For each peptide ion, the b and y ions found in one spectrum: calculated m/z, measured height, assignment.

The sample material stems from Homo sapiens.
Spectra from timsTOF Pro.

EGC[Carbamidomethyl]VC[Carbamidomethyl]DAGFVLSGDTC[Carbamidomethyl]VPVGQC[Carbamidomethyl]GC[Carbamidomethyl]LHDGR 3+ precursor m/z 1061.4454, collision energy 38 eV
<pre>
347.102 <87> = b3,
446.170 <43> = b4,
580.240 <91> = y10(2+),
597.310 <71> = y5,
678.301 <100> = y12(2+),
721.228 <60> = b6,
858.374 <43> = y15(2+),
915.888 <51> = y16(2+),
974.393 <23> = y8,
987.914 <50> = y18(2+),
1044.456 <33> = y19(2+),
1093.991 <9> = y20(2+),
1095.423 <40> = b10,
1196.036 <85> = y22(2+),
1208.507 <47> = b11,
1369.083 <83> = y25(2+)
</pre>

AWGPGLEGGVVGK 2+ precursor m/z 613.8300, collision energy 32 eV
<pre>
204.134 <49> = y2,
516.314 <54> = y6,
582.303 <37> = b6,
645.357 <76> = y7,
711.346 <52> = b7,
758.441 <34> = y8,
815.462 <37> = y9,
912.515 <30> = y10,
969.536 <100> = y11
</pre>

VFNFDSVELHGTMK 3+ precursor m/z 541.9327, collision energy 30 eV
<pre>
247.144 <30> = b2,
379.201 <100> = y3,
408.208 <6> = y7(2+),
436.222 <30> = y4,
501.258 <38> = y9(2+),
558.771 <41> = y10(2+),
573.281 <18> = y5,
623.299 <32> = b11(2+),
686.365 <45> = y6,
689.327 <54> = y12(2+),
710.314 <39> = b6,
815.408 <30> = y7,
914.476 <19> = y8,
1001.508 <31> = y9,
1051.510 <15> = b9,
1116.535 <24> = y10
</pre>

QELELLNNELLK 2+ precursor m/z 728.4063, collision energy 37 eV
<pre>
258.108 <61> = b2,
371.193 <91> = b3,
502.324 <47> = y4,
613.319 <66> = b5,
616.366 <79> = y5,
726.403 <48> = b6,
730.409 <100> = y6,
840.446 <66> = b7,
843.493 <76> = y7,
956.578 <48> = y8,
1085.620 <46> = y9,
1198.704 <63> = y10,
1327.747 <24> = y11
</pre>

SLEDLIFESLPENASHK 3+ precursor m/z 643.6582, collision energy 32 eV
<pre>
330.166 <79> = b3,
445.193 <75> = b4,
448.235 <100> = y8(2+),
556.273 <53> = y10(2+),
556.284 <59> = y5,
558.277 <65> = b5,
671.361 <48> = b6,
782.379 <96> = y7,
800.404 <74> = y14(2+),
895.463 <45> = y8,
947.472 <34> = b8,
982.495 <72> = y9,
1258.606 <17> = y11
</pre>

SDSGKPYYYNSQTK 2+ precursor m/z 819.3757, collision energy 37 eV
<pre>
347.120 <75> = b4,
376.219 <87> = y3,
463.251 <72> = y4,
475.215 <100> = b5,
572.267 <59> = b6,
577.294 <76> = y5,
740.357 <90> = y6,
898.394 <91> = b8,
903.421 <76> = y7,
1061.457 <74> = b9,
1066.484 <63> = y8,
1163.537 <50> = y9
</pre>

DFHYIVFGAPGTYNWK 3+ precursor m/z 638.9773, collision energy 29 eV
<pre>
400.162 <62> = b3,
433.214 <94> = y7(2+),
447.235 <57> = y3,
563.225 <87> = b4,
610.298 <94> = y4,
676.309 <64> = b5,
711.346 <75> = y5,
768.367 <41> = y6,
775.377 <26> = b6,
865.420 <100> = y7,
922.446 <91> = b7,
979.467 <18> = b8,
993.479 <76> = y9,
1050.504 <8> = b9
</pre>

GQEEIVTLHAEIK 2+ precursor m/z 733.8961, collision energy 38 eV
<pre>
315.130 <45> = b3,
444.173 <61> = b4,
460.277 <27> = y4,
557.257 <31> = b5,
597.336 <100> = y5,
656.325 <24> = b6,
710.420 <27> = y6,
811.467 <30> = y7,
870.457 <33> = b8,
910.536 <40> = y8,
1023.620 <29> = y9,
1152.662 <30> = y10,
1207.595 <24> = b11,
1281.705 <11> = y11
</pre>

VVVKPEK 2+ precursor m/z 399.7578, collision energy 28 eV
<pre>
276.155 <35> = y2,
373.208 <100> = y3,
501.303 <53> = y4,
600.372 <76> = y5,
699.440 <29> = y6
</pre>

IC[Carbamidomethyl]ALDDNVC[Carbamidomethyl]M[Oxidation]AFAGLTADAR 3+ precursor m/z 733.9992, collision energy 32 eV
<pre>
246.156 <67> = y2,
361.183 <66> = y3,
432.220 <41> = y4,
458.243 <18> = b4,
533.268 <97> = y5,
646.352 <23> = y6,
703.373 <100> = y7,
774.410 <71> = y8,
921.479 <52> = y9,
992.516 <15> = y10,
1279.512 <9> = b11
</pre>